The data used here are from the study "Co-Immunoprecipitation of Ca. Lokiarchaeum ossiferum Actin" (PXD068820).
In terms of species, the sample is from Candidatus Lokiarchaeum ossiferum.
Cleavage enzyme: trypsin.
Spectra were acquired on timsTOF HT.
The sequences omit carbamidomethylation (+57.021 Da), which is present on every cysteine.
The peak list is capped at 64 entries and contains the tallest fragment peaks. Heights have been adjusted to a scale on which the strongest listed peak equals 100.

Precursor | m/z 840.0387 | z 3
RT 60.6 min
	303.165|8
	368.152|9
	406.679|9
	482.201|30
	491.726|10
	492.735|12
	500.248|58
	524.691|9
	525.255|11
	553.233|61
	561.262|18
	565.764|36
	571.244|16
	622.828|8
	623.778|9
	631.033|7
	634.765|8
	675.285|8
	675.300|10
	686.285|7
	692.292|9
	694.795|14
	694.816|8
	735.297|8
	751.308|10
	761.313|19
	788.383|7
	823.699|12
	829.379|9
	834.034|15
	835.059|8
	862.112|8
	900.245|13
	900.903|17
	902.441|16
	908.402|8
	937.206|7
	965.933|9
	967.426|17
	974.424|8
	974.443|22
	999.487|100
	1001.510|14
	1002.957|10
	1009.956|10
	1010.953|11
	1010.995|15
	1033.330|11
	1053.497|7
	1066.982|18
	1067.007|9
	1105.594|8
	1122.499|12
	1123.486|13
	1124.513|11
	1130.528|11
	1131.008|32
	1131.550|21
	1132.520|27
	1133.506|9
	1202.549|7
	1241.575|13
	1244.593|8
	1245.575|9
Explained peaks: 561.262 [y4]; 675.300 [y5 +N]; 788.383 [y6 +L]; 902.441 [y7 +N]; 999.487 [y8 +P]; 500.248 [y8²⁺]; 1130.528 [y9 +M]; 565.764 [y9²⁺]; 1244.593 [y10 +N]; 900.903 [y14²⁺]; 974.424 [y15²⁺ +F]; 1009.956 [y16²⁺ +A]; 1066.982 [y17²⁺ +N]; 1131.008 [y18²⁺ +Q]; 571.244 [b5]; 491.726 [y8-NH3²⁺]; 965.933 [y15-NH3²⁺]; 1122.499 [y18-NH3²⁺]; 368.152 [b3-H2O]; 482.201 [b4-H2O]; 553.233 [b5-H2O]; 834.034 [parent-H2O³⁺]
Plausible peptides:
  EQQNAFYEILNMPNLNEEQR + a calcium ion in place of two protons (+37.947 Da) (site open) | high
Protein: Immunoglobulin G-binding protein A (spa, P38507)
Position in protein: 161-180
Protein's organism: Staphylococcus aureus